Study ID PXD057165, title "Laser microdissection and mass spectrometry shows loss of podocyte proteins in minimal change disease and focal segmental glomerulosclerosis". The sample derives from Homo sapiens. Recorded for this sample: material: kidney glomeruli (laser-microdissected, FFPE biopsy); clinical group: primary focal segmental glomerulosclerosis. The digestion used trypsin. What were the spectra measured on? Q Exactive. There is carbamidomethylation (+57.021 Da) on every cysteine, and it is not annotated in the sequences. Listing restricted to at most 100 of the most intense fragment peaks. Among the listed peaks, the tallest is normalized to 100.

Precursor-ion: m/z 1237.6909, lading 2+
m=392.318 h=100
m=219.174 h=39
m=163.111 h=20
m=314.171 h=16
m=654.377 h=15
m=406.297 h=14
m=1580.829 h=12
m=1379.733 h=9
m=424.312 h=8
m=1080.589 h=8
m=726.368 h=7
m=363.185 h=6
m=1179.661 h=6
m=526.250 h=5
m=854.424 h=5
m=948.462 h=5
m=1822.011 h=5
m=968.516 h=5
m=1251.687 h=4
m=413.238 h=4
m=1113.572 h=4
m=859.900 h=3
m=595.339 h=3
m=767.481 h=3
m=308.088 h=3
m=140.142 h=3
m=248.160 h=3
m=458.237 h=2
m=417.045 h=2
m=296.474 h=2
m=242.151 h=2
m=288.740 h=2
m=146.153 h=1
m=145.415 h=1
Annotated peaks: {"y2": 248.160, "b3": 314.171, "y3": 363.185, "int(LEAV)": 413.238, "y4": 526.250, "b6": 654.377, "y6": 726.368, "y7": 854.424, "y9": 1080.589, "y10": 1179.661, "y12": 1379.733}
Proposed peptides: {"AELLQVLQSLEAVLIQTVYN[Deamidated]TK": "98%"}
PTMs: deamidation on N20
Theoretical neutral mass: 2473.3680 Da
Precursor mass error: -0.3 ppm
Explained intensity: 25%
Backbone bonds with an ion: 10 of 21
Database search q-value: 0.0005
Species: Homo sapiens
Observed mass: 2473.367 Da